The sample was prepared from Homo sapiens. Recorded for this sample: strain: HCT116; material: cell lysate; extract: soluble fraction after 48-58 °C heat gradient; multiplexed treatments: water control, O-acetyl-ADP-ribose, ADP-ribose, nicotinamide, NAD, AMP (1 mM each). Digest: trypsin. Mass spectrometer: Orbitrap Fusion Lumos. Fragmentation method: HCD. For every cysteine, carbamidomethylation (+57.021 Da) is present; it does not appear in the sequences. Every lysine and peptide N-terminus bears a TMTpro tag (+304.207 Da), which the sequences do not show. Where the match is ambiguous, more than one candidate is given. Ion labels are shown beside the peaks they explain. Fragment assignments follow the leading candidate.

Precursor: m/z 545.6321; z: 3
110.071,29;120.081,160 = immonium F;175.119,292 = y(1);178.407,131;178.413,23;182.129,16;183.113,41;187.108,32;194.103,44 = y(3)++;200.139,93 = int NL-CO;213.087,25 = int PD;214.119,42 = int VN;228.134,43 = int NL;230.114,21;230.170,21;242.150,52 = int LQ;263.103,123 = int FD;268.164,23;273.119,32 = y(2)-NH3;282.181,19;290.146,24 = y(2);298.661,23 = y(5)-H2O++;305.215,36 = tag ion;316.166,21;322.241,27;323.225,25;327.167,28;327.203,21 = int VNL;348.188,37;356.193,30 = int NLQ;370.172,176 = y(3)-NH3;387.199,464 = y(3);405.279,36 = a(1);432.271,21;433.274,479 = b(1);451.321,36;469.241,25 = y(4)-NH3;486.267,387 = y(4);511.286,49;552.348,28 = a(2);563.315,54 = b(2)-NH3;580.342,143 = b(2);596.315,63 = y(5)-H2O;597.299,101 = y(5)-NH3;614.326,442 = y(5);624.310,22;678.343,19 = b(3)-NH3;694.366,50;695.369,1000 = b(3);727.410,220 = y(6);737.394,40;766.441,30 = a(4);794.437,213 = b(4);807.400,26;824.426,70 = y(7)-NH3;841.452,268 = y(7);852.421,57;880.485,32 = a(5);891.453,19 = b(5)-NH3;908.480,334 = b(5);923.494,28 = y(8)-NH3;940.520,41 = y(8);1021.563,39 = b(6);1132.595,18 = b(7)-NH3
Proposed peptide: QFDVNLQVPDR 99%
Chemical formula: C66[13C]7H116N18[15N]2O22 | Bonds covered: 10 of 10 | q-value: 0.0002 | Protein match: Transport and Golgi organization protein 1 homolog (MIA3, Q5JRA6) | Species: Homo sapiens | Measured neutral mass: 1633.874 Da